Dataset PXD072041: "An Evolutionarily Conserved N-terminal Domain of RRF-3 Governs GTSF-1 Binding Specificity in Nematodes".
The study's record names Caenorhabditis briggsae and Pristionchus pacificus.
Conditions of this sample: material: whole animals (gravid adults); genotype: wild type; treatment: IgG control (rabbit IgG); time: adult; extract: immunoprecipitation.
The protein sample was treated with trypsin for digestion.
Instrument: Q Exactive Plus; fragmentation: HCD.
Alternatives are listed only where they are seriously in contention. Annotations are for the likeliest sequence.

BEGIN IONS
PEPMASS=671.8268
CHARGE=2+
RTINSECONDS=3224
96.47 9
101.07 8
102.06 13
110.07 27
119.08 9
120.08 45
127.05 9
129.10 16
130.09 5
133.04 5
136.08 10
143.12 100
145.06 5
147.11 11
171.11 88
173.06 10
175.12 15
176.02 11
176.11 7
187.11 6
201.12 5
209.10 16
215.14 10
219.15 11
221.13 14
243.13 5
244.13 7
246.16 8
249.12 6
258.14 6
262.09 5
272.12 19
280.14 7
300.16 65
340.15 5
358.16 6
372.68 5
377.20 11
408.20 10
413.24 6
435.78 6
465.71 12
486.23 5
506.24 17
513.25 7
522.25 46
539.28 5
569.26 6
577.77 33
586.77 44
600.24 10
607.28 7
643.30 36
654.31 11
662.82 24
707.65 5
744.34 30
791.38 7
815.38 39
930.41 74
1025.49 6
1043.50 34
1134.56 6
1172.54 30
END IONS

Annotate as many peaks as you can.
a2 (143.12), b2 (171.11), y8 (930.41), b3 (300.16), y9 2+ (522.25), y10 2+ (586.77), y7 (815.38), y5 (643.30), y9 (1043.50), y10-H2O 2+ (577.77), y10 (1172.54), y6 (744.34), imm H (110.07), p-H2O 2+ (662.82), y4 (506.24), y1 (175.12), imm E (102.06), y8 2+ (465.71), y3 (377.20), y7 2+ (408.20), internal IE-CO (215.14), y2 (246.16), y9-H2O 2+ (513.25), b4 (413.24), y9-H2O (1025.49), internal ELD (358.16), internal IE (243.13), internal ELD-H2O (340.15), y6 2+ (372.68)

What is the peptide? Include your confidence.
GIELDATHEMAR 99%

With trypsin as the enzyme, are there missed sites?
It has none.